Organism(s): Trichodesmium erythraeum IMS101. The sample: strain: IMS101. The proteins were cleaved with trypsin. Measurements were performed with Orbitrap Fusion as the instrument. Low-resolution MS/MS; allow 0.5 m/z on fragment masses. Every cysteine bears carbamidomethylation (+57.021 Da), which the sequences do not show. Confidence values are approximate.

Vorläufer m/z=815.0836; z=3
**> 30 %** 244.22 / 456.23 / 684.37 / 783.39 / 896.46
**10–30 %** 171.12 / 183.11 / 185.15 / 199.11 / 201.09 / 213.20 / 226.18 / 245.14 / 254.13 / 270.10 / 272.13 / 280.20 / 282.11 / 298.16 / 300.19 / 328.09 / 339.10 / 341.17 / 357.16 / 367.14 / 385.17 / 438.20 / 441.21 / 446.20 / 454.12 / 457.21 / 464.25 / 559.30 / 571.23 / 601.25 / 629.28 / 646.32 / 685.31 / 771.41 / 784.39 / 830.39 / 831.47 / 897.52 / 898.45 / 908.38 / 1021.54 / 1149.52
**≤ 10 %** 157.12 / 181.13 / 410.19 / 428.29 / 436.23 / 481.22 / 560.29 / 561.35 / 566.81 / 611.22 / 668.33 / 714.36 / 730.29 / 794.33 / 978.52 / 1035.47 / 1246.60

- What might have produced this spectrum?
  IAPTVSNFFDGPDSVLVIDPDPK
Reliability: 99%
Also possible: none found

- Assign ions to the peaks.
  [(157.12, "a(2)"), (185.15, "b(2)"), (226.18, "y(2)-H2O"), (244.22, "y(2)"), (254.13, "a(3)"), (282.11, "b(3)"), (341.17, "y(3)-H2O"), (438.20, "y(4)-H2O"), (456.23, "y(4)"), (457.21, "y(4) 13C"), (464.25, "b(5)-H2O"), (571.23, "y(5)"), (684.37, "y(6)"), (685.31, "y(6) 13C"), (783.39, "y(7)"), (830.39, "b(8)"), (896.46, "y(8)"), (897.52, "y(8) 13C"), (978.52, "y(9)-NH3"), (1149.52, "b(11)"), (1246.60, "b(12)")]

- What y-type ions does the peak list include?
  y2, y4, y5, y6, y7 and y8.

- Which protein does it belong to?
  Glycine--tRNA ligase beta subunit (glyS, Q10WA6), residues 669 to 691.

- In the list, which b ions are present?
  b2, b3, b8, b11 and b12.

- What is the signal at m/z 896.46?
  Peak m/z 896.46 -> y(8): the last 8 residues (LVIDPDPK), charge 1+.